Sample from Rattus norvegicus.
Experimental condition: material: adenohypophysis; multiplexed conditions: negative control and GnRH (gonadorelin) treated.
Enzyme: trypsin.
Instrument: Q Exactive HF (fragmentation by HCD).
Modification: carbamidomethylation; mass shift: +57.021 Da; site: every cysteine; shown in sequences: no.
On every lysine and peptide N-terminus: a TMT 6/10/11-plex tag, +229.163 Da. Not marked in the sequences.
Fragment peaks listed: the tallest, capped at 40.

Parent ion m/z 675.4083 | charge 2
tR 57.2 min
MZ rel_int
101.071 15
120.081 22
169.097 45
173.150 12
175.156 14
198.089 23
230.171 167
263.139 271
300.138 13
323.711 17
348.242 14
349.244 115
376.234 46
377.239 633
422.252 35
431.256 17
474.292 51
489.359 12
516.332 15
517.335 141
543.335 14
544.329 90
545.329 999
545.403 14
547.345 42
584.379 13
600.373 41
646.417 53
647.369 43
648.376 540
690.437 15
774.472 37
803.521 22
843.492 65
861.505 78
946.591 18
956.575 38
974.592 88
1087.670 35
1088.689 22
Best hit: GIFVQSLIPF
ID confidence: 99%
Precursor mass error: +4.7 ppm; Matched intensity: 24%; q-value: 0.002; Precursor neutral mass: 1348.802 Da; Order taken from the database: G1-F3, P9-F10
Annotated peaks:
immonium Q	101.071
immonium F	120.081
intact tag	230.171
y2	263.139
b3	547.345
b4	646.417
b5	774.472
b6-H2O	843.492
b6	861.505
a7	946.591
b7-H2O	956.575
b7	974.592
b8	1087.670